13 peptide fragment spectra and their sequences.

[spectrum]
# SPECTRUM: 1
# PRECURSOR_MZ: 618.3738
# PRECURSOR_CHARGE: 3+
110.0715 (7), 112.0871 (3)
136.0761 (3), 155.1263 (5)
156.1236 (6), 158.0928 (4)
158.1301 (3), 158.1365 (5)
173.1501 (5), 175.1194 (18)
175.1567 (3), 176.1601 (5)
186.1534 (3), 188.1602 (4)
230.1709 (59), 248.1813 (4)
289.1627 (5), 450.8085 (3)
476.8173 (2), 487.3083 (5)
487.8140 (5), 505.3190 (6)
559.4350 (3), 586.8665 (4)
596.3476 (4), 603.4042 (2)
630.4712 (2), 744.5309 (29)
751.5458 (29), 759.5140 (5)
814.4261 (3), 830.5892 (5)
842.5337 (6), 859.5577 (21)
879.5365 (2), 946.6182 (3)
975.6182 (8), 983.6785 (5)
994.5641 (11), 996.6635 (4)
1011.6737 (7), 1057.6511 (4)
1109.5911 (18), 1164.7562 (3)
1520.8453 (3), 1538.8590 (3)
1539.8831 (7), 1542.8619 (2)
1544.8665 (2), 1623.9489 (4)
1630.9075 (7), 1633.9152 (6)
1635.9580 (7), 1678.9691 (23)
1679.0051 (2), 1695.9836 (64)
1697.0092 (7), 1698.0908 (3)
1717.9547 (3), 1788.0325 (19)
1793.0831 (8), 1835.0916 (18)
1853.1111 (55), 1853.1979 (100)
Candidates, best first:
- [+229.1629]-YK[+229.1629]EDDLVK[+229.1629]R: secure
Modified residues: a TMT 6/10/11-plex tag on the N-terminus, a TMT 6/10/11-plex tag on K2 and a TMT 6/10/11-plex tag on K8
Precursor error: -1.7 ppm
Labelled peaks: y1+ +R at 175.12 | y4+ +LVK[+229.1629] at 744.53 | y5+ +D at 859.56 | b3+ +[+229.1629]-YK[+229.1629]E at 879.54 | b4+ +D at 994.56 | b5+ +D at 1109.59 | b8+ +LVK[+229.1629] at 1679.01 | y1-NH3+ at 158.09 | y5-NH3+ at 842.53 | parent+ at 1853.11 | immonium R-NH3 at 112.09 | immonium Y at 136.08 | whole tag at 230.17

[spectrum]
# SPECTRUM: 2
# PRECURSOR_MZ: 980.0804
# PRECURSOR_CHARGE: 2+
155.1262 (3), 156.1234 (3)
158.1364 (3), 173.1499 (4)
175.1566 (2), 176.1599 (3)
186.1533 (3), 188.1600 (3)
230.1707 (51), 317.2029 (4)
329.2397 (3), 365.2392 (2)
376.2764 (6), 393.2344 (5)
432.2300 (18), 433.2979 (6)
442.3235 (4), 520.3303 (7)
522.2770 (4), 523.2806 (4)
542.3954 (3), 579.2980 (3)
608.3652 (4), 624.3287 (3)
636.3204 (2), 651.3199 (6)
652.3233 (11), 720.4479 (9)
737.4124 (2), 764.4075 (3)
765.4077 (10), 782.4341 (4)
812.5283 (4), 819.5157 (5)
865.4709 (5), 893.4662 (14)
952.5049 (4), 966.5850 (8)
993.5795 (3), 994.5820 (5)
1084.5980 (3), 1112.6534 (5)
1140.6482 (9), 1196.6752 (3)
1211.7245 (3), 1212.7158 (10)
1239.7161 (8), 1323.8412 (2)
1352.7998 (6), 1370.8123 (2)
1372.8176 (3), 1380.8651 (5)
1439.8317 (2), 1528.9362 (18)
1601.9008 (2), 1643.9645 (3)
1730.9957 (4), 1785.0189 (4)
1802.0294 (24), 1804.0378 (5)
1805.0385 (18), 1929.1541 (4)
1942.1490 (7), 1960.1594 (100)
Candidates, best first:
- [+229.1629]-SDFGK[+229.1629]FVLSSGK[+229.1629]: secure
Modified residues: a TMT 6/10/11-plex tag on the N-terminus, a TMT 6/10/11-plex tag on K5 and a TMT 6/10/11-plex tag on K12
Precursor error: +0.9 ppm
Labelled peaks: y1+ +K[+229.1629] at 376.28 | y2+ +G at 433.30 | y3+ +S at 520.33 | y5+ +LS at 720.45 | y6+ +V at 819.52 | y7+ +F at 966.59 | y8+ +K[+229.1629] at 1323.84 | y9+ +G at 1380.87 | b1+ +[+229.1629]-S at 317.20 | b2+ +D at 432.23 | b3+ +F at 579.30 | b4+ +G at 636.32 | b5+ +K[+229.1629] at 993.58 | b6+ +F at 1140.65 | b7+ +V at 1239.72 | b8+ +L at 1352.80 | b9+ +S at 1439.83 | a6+ at 1112.65 | a7+ at 1211.72 | whole tag at 230.17

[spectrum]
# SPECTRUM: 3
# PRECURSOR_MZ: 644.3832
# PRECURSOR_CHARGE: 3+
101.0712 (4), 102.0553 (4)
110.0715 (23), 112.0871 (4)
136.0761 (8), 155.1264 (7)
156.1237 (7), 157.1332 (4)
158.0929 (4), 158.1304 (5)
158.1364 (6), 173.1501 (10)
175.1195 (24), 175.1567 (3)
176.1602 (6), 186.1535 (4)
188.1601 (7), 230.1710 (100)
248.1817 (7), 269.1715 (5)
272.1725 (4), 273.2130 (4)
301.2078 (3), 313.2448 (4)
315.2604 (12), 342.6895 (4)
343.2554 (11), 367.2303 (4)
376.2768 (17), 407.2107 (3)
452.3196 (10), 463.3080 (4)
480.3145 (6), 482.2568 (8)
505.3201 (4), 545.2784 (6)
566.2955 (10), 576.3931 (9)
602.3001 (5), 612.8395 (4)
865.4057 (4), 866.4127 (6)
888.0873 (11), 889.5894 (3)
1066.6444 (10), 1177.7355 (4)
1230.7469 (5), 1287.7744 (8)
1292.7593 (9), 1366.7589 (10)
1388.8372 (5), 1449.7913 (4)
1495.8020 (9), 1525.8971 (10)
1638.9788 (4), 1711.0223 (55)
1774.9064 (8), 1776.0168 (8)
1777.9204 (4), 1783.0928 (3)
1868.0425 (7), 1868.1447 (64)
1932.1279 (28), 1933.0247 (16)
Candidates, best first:
- [+229.1629]-IHM[+15.9949]QK[+229.1629]QDLSK[+229.1629]: secure
Modified residues: a TMT 6/10/11-plex tag on the N-terminus, oxidation on M3, a TMT 6/10/11-plex tag on K5 and a TMT 6/10/11-plex tag on K10
Precursor error: -0.0 ppm
Labelled peaks: y1+ +K[+229.1629] at 376.28 | y2+ +S at 463.31 | y3+ +L at 576.39 | b1+ +[+229.1629]-I at 343.26 | b2+ +H at 480.31 | y7-NH3+ at 1287.77 | a1+ at 315.26 | a2+ at 452.32 | immonium Q at 101.07 | immonium H at 110.07 | whole tag at 230.17

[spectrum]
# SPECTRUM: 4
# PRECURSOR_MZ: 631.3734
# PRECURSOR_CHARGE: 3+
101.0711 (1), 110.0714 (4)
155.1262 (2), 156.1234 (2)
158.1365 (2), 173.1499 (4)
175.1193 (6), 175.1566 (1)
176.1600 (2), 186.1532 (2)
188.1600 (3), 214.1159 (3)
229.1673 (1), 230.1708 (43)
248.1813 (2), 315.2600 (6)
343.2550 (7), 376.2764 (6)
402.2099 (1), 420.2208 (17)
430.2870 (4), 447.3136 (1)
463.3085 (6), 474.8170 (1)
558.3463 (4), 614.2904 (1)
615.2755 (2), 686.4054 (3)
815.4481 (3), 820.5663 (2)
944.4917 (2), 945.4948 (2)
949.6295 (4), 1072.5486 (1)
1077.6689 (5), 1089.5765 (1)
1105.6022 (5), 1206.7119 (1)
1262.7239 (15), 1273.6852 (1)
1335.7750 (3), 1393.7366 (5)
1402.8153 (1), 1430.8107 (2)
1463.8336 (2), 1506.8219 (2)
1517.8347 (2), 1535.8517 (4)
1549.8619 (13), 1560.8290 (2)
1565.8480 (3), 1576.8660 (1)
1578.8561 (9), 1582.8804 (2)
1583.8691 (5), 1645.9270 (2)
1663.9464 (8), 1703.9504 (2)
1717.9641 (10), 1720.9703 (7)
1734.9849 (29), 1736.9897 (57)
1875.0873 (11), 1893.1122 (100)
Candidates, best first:
- [+229.1629]-LSQQEEQK[+229.1629]SK[+229.1629]: probable
Modified residues: a TMT 6/10/11-plex tag on the N-terminus, a TMT 6/10/11-plex tag on K8 and a TMT 6/10/11-plex tag on K10
Precursor error: +0.0 ppm
Labelled peaks: y1+ +K[+229.1629] at 376.28 | y2+ +S at 463.31 | y3+ +K[+229.1629] at 820.57 | y4++ +Q at 474.82 | y5+ +E at 1077.67 | y6+ +E at 1206.71 | y9+ +SQQ at 1549.86 | b1+ +[+229.1629]-L at 343.26 | b2+ +S at 430.29 | b3+ +Q at 558.35 | b4+ +Q at 686.41 | b5+ +E at 815.45 | b6+ +E at 944.49 | b7+ +Q at 1072.55 | a1+ at 315.26 | immonium Q at 101.07 | whole tag at 230.17 | b6+ M+1 at 945.49

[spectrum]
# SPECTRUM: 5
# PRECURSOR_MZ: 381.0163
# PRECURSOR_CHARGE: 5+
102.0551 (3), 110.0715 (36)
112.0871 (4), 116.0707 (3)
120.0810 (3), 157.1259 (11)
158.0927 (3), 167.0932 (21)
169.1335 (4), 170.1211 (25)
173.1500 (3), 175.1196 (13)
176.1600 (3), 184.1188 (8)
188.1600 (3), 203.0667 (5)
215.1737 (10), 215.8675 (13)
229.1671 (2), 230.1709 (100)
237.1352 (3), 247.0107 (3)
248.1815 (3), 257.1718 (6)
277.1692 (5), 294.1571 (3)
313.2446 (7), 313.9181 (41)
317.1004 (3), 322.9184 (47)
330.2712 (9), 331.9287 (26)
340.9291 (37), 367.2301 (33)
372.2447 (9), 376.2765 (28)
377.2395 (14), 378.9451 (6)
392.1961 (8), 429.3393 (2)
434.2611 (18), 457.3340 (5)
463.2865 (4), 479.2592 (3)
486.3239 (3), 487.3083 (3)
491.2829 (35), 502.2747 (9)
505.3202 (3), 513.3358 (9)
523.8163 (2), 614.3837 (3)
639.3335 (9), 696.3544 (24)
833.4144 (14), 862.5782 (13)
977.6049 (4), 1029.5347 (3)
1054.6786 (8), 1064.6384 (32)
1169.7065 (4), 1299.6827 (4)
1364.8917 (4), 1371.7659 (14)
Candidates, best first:
- [+229.1629]-HVSDDM[+15.9949]K[+229.1629]THK[+229.1629]: secure
Modified residues: a TMT 6/10/11-plex tag on the N-terminus, oxidation on M6, a TMT 6/10/11-plex tag on K7 and a TMT 6/10/11-plex tag on K10
Precursor error: +0.3 ppm
Labelled peaks: y1+ +K[+229.1629] at 376.28 | y2+ +H at 513.34 | y2++ at 257.17 | y3+ +T at 614.38 | y4++ +K[+229.1629] at 486.32 | y8+++ at 479.26 | b1+ +[+229.1629]-H at 367.23 | b1++ at 184.12 | b3++ +VS at 277.17 | b5++ +DD at 392.20 | y5-CH4SO+ at 1054.68 | y6-CH4SO+ at 1169.71 | y8-CH4SO+ at 1371.77 | immonium H at 110.07 | whole tag at 230.17

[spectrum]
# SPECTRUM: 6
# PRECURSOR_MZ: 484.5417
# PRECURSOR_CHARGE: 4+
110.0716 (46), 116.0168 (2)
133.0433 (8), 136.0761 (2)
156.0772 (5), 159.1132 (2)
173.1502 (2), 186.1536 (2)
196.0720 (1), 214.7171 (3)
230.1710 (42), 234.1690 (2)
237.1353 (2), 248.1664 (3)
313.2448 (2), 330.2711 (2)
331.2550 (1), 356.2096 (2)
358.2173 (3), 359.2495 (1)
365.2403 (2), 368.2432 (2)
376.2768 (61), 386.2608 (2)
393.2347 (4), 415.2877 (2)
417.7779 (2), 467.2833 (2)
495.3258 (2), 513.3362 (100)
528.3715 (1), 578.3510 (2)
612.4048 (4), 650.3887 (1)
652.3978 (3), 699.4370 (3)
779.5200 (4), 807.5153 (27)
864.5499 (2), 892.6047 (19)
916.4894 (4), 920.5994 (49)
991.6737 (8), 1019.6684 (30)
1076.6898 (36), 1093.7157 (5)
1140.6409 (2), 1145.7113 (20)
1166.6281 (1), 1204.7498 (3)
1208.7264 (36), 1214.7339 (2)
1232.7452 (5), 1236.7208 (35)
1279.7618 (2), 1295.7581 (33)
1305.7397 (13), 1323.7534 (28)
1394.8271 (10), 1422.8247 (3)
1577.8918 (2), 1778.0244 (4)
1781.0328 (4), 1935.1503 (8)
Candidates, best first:
- [+229.1629]-YGK[+229.1629]IVGC[+57.0215]SVHK[+229.1629]: secure
Modified residues: a TMT 6/10/11-plex tag on the N-terminus, a TMT 6/10/11-plex tag on K3, carbamidomethylation on C7 and a TMT 6/10/11-plex tag on K11
Precursor error: -0.2 ppm
Labelled peaks: y1+ +K[+229.1629] at 376.28 | y2+ +H at 513.34 | y3+ +V at 612.40 | y4+ +S at 699.44 | y6+ +GC[+57.0215] at 916.49 | b1+ +[+229.1629]-Y at 393.23 | b3+ +GK[+229.1629] at 807.52 | b4+ +I at 920.60 | b5+ +V at 1019.67 | b6+ +G at 1076.69 | b7+ +C[+57.0215] at 1236.72 | b8+ +S at 1323.75 | b9+ +V at 1422.82 | y1-NH3+ at 359.25 | y2-H2O+ at 495.33 | b8-H2O+ at 1305.74 | a1+ at 365.24 | a3+ at 779.52 | a4+ at 892.60 | a5+ at 991.67 | a7+ at 1208.73 | a8+ at 1295.76 | a9+ at 1394.83 | parent+ at 1935.15 | int. VH at 237.14 | int. GK[+229.1629] at 415.29 | int. GK[+229.1629]I at 528.37 | immonium H at 110.07 | immonium C(cam) at 133.04 | immonium Y at 136.08 | whole tag at 230.17

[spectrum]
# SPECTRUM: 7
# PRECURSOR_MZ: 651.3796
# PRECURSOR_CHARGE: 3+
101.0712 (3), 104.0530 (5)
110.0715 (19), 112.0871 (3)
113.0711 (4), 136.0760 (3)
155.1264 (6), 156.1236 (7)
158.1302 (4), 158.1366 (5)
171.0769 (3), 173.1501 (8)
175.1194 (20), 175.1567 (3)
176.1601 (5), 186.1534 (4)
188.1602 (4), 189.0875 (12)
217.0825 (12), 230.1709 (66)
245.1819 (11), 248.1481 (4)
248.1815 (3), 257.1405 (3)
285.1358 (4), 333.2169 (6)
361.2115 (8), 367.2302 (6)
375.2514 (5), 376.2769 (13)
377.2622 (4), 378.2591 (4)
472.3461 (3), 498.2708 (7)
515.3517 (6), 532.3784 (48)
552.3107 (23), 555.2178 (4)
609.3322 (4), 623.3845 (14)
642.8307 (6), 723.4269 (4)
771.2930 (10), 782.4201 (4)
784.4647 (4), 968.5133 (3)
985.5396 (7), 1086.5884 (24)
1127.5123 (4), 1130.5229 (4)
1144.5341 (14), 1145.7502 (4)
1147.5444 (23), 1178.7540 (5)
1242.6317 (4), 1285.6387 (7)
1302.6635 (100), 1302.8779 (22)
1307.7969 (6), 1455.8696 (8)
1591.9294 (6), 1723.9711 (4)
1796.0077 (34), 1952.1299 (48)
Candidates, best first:
- [+229.1629]-MHFESGSTLK[+229.1629]K[+229.1629]: probable
Modified residues: a TMT 6/10/11-plex tag on the N-terminus, a TMT 6/10/11-plex tag on K10 and a TMT 6/10/11-plex tag on K11
Precursor error: +0.0 ppm
Labelled peaks: y1+ +K[+229.1629] at 376.28 | y7+ at 1178.75 | y8+ +E at 1307.80 | y10+ +HF at 1591.93 | b1+ +[+229.1629]-M at 361.21 | b2+ +H at 498.27 | a1+ at 333.22 | parent+ at 1952.13 | immonium M at 104.05 | immonium H at 110.07 | whole tag at 230.17

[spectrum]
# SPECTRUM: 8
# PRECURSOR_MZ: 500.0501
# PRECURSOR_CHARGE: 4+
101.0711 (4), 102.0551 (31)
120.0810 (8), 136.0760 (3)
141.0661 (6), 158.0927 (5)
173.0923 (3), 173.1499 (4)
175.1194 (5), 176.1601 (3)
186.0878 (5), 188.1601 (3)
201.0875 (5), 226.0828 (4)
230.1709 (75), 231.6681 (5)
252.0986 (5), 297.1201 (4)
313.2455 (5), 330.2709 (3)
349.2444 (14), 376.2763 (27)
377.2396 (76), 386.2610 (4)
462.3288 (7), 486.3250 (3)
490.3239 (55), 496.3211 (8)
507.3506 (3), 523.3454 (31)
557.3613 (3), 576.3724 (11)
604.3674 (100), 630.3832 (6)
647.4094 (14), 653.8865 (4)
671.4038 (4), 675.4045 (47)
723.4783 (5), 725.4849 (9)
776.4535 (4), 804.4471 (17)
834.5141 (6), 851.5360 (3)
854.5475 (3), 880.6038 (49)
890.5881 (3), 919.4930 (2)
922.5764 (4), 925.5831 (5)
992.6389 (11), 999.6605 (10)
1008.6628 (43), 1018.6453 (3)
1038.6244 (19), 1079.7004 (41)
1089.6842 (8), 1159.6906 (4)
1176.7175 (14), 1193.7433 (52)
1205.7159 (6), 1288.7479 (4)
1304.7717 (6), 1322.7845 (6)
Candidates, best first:
- [+229.1629]-FLNAENAQK[+229.1629]FK[+229.1629]: secure
Modified residues: a TMT 6/10/11-plex tag on the N-terminus, a TMT 6/10/11-plex tag on K9 and a TMT 6/10/11-plex tag on K11
Precursor error: -0.1 ppm
Labelled peaks: y1+ +K[+229.1629] at 376.28 | y2+ +F at 523.35 | y3+ +K[+229.1629] at 880.60 | y4+ +Q at 1008.66 | y5+ +A at 1079.70 | y6+ +N at 1193.74 | y7+ +E at 1322.78 | b1+ +[+229.1629]-F at 377.24 | b2+ +L at 490.32 | b3+ +N at 604.37 | b4+ +A at 675.40 | b5+ +E at 804.45 | y4-NH3++ at 496.32 | y6-NH3+ at 1176.72 | y7-H2O+ at 1304.77 | a1+ at 349.24 | a2+ at 462.33 | a3+ at 576.37 | a4+ at 647.41 | a5+ at 776.45 | int. NA-CO at 158.09 | int. AE-CO at 173.09 | int. NA at 186.09 | int. AE at 201.09 | int. QK[+229.1629] at 486.33 | int. AQK[+229.1629] at 557.36 | int. NAQK[+229.1629] at 671.40 | immonium Q at 101.07 | immonium E at 102.06 | immonium F at 120.08 | whole tag at 230.17

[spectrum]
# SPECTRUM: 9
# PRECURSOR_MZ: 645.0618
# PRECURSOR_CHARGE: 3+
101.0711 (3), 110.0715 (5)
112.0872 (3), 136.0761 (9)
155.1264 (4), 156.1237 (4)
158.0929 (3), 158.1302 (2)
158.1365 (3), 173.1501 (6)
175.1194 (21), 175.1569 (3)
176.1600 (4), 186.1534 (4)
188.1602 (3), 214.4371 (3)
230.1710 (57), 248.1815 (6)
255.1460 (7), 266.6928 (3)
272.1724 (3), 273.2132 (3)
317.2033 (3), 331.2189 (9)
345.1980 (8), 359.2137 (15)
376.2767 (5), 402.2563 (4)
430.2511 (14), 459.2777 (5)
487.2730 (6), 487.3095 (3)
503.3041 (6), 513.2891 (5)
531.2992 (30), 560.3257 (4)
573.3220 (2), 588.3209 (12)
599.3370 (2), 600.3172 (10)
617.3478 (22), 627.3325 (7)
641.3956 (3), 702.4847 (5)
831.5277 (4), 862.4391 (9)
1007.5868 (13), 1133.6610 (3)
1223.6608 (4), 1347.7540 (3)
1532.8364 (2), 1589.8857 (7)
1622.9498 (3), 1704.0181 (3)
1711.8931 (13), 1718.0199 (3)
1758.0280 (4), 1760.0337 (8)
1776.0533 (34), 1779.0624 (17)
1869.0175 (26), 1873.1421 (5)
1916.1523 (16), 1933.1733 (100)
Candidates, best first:
- [+229.1629]-SEK[+229.1629]AVEEAVK[+229.1629]R: probable
Modified residues: a TMT 6/10/11-plex tag on the N-terminus, a TMT 6/10/11-plex tag on K3 and a TMT 6/10/11-plex tag on K10
Precursor error: +1.2 ppm
Labelled peaks: y1+ +R at 175.12 | y2++ +K[+229.1629] at 266.69 | y4+ +AV at 702.48 | y5+ +E at 831.53 | b1+ +[+229.1629]-S at 317.20 | b3++ +EK[+229.1629] at 402.26 | b5++ +AV at 487.31 | y1-NH3+ at 158.09 | parent+ at 1933.17 | immonium R-NH3 at 112.09 | whole tag at 230.17

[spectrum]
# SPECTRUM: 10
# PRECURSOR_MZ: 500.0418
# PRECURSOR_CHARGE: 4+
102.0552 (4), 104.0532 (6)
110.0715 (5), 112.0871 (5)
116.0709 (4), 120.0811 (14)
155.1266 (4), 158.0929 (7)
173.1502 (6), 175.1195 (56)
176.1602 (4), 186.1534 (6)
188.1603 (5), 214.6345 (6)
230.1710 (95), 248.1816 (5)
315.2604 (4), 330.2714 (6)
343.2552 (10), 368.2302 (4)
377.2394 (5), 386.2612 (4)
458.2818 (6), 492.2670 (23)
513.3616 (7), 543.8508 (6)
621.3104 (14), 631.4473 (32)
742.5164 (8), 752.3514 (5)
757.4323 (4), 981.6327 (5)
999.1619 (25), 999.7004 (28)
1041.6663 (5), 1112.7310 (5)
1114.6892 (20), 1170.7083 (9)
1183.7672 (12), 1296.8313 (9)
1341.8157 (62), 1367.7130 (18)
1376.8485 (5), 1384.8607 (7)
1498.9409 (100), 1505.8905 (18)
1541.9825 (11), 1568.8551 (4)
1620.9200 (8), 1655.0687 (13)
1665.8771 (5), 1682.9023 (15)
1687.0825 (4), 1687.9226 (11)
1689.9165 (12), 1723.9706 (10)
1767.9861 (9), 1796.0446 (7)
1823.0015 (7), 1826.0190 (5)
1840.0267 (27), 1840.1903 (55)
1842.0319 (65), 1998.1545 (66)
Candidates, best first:
- [+229.1629]-FDEMAK[+229.1629]ADK[+229.1629]VR: secure
Modified residues: a TMT 6/10/11-plex tag on the N-terminus, a TMT 6/10/11-plex tag on K6 and a TMT 6/10/11-plex tag on K9
Precursor error: -0.2 ppm
Labelled peaks: y1+ +R at 175.12 | y3+ +K[+229.1629]V at 631.45 | y8+ at 1376.85 | y9+ +E at 1505.89 | y10+ +D at 1620.92 | b1+ +[+229.1629]-F at 377.24 | b2+ +D at 492.27 | b3+ +E at 621.31 | b4+ +M at 752.35 | b9+ at 1723.97 | y1-NH3+ at 158.09 | immonium E at 102.06 | immonium M at 104.05 | immonium R-NH3 at 112.09 | immonium F at 120.08 | whole tag at 230.17

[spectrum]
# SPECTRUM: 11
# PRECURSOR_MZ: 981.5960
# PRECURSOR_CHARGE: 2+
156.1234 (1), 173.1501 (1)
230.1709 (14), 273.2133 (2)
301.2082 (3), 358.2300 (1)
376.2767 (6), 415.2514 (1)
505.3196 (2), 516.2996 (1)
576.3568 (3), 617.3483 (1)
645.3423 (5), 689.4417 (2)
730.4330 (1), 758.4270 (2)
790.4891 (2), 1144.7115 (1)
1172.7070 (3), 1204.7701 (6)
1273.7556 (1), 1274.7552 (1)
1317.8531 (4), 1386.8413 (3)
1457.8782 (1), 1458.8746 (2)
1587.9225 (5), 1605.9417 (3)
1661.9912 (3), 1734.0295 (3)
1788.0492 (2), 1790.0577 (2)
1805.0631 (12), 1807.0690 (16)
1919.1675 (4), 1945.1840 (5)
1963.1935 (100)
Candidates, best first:
- [+229.1629]-AGGTEIGK[+229.1629]TLAEK[+229.1629]: secure
Modified residues: a TMT 6/10/11-plex tag on the N-terminus, a TMT 6/10/11-plex tag on K8 and a TMT 6/10/11-plex tag on K13
Precursor error: +0.4 ppm
Labelled peaks: y1+ +K[+229.1629] at 376.28 | y2+ +E at 505.32 | y3+ +A at 576.36 | y4+ +L at 689.44 | y5+ +T at 790.49 | y7+ +GK[+229.1629] at 1204.77 | y8+ +I at 1317.85 | y12+ at 1661.99 | b1+ +[+229.1629]-A at 301.21 | b2+ +G at 358.23 | b3+ +G at 415.25 | b4+ +T at 516.30 | b5+ +E at 645.34 | b6+ +I at 758.43 | b8+ +GK[+229.1629] at 1172.71 | b9+ +T at 1273.76 | b10+ +L at 1386.84 | b11+ +A at 1457.88 | a1+ at 273.21 | a5+ at 617.35 | a6+ at 730.43 | a8+ at 1144.71 | whole tag at 230.17 | b9+ M+1 at 1274.76 | b11+ M+1 at 1458.87

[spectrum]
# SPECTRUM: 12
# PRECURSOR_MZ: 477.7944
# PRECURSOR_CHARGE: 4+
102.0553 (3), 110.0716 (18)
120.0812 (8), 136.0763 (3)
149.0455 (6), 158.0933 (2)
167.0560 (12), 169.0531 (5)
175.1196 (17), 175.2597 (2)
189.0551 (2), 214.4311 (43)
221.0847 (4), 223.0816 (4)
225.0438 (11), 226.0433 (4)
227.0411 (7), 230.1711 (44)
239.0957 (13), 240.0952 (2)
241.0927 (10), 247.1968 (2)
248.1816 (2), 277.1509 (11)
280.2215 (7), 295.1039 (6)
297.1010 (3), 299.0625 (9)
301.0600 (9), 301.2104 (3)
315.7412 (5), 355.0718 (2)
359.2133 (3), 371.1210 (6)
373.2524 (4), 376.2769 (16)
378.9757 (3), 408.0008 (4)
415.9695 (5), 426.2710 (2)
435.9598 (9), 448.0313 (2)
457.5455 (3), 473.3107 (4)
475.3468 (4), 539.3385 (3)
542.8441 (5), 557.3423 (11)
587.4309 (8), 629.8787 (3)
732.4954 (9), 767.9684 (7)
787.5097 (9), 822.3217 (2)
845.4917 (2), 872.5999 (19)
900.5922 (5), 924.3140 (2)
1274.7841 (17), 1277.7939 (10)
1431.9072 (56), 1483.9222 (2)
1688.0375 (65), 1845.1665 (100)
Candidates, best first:
- [+229.1629]-K[+229.1629]AEIM[+15.9949]ESIK[+229.1629]R: probable
Modified residues: a TMT 6/10/11-plex tag on the N-terminus, a TMT 6/10/11-plex tag on K1, oxidation on M5 and a TMT 6/10/11-plex tag on K9
Precursor error: +0.1 ppm
Labelled peaks: y1+ +R at 175.12 | y4+ +SIK[+229.1629] at 732.50 | b1+ +[+229.1629]-K[+229.1629] at 587.43 | b3+ +AE at 787.51 | b4+ +I at 900.59 | y1-NH3+ at 158.09 | a4+ at 872.60 | immonium E at 102.06 | whole tag at 230.17

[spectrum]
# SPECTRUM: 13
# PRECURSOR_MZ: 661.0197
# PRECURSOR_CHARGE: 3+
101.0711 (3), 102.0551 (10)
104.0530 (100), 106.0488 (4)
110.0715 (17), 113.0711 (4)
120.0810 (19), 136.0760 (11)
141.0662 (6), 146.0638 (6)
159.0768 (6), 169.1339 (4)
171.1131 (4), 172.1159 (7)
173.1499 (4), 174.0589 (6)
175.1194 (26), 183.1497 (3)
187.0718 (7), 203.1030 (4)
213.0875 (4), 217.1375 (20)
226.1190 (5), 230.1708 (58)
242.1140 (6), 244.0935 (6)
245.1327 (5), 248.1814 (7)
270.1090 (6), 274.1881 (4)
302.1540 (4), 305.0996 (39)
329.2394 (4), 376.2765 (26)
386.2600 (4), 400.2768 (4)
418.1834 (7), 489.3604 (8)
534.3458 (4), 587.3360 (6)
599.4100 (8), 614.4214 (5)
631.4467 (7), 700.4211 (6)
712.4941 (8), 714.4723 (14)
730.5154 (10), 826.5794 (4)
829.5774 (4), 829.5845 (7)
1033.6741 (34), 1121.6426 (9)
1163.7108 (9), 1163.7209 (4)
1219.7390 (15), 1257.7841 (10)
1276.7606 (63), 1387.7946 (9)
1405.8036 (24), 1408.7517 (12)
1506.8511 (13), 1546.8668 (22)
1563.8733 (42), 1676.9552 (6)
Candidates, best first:
- [+42.0106]-MMLGTEGGEGFVVK[+229.1629]VR: secure
Modified residues: acetylation on the N-terminus and a TMT 6/10/11-plex tag on K14
Precursor error: -0.1 ppm
Labelled peaks: y1+ +R at 175.12 | y2+ +V at 274.19 | y3+ +K[+229.1629] at 631.45 | y4+ +V at 730.52 | y5+ +V at 829.58 | y7+ +GF at 1033.67 | y9+ +GE at 1219.74 | y10+ +G at 1276.76 | y11+ +E at 1405.80 | y12+ +T at 1506.85 | y13+ +G at 1563.87 | y14+ +L at 1676.96 | b1+ +[+42.0106]-M at 174.06 | b2+ +M at 305.10 | b3+ +L at 418.18 | y3-NH3+ at 614.42 | y11-H2O+ at 1387.79 | a1+ at 146.06 | int. GT-H2O at 141.07 | int. GT at 159.08 | int. LG at 171.11 | int. EG at 187.07 | int. ML-CO at 217.14 | int. EGG at 244.09 | int. ML at 245.13 | int. MLG at 302.15 | immonium E at 102.06 | immonium M at 104.05 | immonium F at 120.08 | whole tag at 230.17

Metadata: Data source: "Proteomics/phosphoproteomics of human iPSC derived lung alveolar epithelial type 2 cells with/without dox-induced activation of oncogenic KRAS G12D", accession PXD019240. Organism: Homo sapiens. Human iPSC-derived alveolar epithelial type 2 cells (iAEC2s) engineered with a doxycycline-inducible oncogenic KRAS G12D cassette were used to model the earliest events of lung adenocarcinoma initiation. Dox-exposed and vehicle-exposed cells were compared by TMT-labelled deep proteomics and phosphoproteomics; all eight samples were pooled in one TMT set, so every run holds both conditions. Digest: trypsin. Instrument of acquisition: Q Exactive HF-X. Where isotope peaks gave a fragment's charge, it was converted to its singly charged m/z.